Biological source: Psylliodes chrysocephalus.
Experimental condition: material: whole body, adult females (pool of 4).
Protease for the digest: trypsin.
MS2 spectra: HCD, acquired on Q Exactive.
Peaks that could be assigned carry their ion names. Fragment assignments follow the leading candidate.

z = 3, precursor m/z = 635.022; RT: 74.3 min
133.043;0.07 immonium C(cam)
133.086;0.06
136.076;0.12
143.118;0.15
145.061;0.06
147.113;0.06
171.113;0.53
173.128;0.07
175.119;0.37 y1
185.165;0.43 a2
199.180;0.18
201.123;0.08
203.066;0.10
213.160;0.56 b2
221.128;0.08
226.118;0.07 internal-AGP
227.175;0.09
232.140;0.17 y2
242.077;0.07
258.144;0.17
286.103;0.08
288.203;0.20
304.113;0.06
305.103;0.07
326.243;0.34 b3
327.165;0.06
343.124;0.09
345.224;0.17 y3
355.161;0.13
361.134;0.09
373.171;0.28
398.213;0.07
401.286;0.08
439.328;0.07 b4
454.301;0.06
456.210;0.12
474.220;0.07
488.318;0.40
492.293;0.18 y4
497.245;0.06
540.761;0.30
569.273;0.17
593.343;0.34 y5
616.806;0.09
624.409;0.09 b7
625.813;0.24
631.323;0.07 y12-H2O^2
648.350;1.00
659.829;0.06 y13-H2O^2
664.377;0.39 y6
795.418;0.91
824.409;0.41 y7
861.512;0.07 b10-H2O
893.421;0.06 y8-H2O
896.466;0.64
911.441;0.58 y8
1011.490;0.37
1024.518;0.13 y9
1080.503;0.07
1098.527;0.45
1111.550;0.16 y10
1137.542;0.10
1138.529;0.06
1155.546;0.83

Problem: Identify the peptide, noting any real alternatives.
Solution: IVLIGAGPASLSC[Carbamidomethyl]ATFLGR
How sure: near certain, 99%
Alternative assignments: none in contention

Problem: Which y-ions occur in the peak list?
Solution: y1, y2, y3, y4, y5, y6, y7, y8, y9 and y10.

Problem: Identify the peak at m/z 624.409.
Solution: You are looking at b7 at m/z 624.409, which corresponds to the first 7 residues (IVLIGAG), charge 1+.